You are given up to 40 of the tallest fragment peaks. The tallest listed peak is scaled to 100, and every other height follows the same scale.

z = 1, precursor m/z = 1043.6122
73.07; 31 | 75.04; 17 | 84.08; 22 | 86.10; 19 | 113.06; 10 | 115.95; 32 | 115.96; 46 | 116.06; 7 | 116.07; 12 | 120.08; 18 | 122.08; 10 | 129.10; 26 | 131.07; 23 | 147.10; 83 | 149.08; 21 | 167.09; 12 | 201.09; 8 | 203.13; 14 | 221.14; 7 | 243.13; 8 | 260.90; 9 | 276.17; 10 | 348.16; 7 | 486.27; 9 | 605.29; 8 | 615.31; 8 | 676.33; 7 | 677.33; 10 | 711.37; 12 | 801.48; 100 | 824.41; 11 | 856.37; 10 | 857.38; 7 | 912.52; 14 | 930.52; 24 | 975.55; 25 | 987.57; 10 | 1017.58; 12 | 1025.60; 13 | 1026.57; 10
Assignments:
mz,ion
801.48,y7
930.52,y8
86.10,imm(L/I)
912.52,b8
1025.60,precursor-H2O
711.37,b6-NH3
1026.57,precursor-NH3
486.27,b4
615.31,b5
243.13,b2
Leading candidate: LESRELLAL
Estimated probability: 0.99
Mods: none; Calculated monoisotopic mass: 1042.6023 Da; Precursor mass error: +2.6 ppm; Bonds covered: 5 of 8; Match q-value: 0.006; Observed mass: 1042.605 Da

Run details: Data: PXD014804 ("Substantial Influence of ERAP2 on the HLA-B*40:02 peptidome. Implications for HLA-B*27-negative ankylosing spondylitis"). Organism(s): Homo sapiens. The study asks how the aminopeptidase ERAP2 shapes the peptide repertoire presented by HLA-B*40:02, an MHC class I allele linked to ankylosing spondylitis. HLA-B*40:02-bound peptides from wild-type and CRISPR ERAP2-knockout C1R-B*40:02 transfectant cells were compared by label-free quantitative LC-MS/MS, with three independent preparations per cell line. Recorded for this sample: strain: HMy2.C1R transfected with HLA-B*40:02; material: B lymphoblastoid cells; extract: HLA class I-bound peptides (W6/32 immunoaffinity, acid elution). The samples were not digested with a protease. Instrument: Q Exactive (fragmentation by HCD).